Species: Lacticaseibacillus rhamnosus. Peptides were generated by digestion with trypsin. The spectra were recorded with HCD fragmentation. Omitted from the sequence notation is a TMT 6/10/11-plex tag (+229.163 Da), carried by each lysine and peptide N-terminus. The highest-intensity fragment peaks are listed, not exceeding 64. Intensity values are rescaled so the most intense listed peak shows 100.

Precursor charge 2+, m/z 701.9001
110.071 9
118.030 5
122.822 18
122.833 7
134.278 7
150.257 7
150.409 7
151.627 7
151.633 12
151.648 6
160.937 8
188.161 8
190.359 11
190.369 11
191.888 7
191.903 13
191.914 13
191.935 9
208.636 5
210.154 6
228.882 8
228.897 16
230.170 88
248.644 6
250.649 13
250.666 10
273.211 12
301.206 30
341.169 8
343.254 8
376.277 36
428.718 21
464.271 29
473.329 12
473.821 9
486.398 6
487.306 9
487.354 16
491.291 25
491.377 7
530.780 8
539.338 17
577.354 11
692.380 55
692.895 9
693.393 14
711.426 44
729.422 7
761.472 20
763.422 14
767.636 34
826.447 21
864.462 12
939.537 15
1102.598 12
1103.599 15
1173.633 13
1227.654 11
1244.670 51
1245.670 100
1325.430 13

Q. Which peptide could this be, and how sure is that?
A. AYLDATYK (confidence 99%)

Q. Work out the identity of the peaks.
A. 230.170 (tag ion), 273.211 (a1), 301.206 (b1), 376.277 (y1), 464.271 (b2), 539.338 (y2), 577.354 (b3), 692.380 (b4), 692.895 (parent-H2O^2), 693.393 (parent-NH3^2), 711.426 (y4), 763.422 (b5), 826.447 (y5), 864.462 (b6), 939.537 (y6), 1102.598 (y7), 1103.599 (y7 isotope)